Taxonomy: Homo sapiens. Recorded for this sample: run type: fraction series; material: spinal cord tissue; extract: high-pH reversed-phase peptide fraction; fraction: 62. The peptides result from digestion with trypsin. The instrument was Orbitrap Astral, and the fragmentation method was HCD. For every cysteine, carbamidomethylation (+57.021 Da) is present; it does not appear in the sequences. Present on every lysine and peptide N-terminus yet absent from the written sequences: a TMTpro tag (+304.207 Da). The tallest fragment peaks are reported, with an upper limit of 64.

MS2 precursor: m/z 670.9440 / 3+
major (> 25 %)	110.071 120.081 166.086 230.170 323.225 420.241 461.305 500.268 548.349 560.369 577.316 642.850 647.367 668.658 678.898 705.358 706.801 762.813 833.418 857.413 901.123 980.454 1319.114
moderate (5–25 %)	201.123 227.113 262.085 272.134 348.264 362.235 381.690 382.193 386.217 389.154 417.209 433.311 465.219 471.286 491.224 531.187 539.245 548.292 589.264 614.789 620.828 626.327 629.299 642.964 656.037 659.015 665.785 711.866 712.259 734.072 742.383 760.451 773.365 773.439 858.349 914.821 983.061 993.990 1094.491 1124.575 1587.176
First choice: DPGMGAM[Oxidation]GGM[Oxidation]GGGMGGGMF
Assignment confidence: moderate
Other contenders: DPGMGAM[Oxidation]GGMGGGM[Oxidation]GGGMF (very low); DPGMGAM[Oxidation]GGMGGGMGGGM[Oxidation]F (very low)
Positional isomers that this scan does not fully resolve.
From protein: 60 kDa heat shock protein, mitochondrial (HSPD1, P10809); Protein positions: 555-573; Protein's organism: Homo sapiens; Precursor neutral mass: 2009.810 Da
Ions assigned for the leading candidate: immonium F 120.081, y(1) 166.086, internal-M[Oxidation]GG 262.085, b(1) 420.241, b(4) 705.358, b(6) 833.418, b(7) 980.454, b(9) 1094.491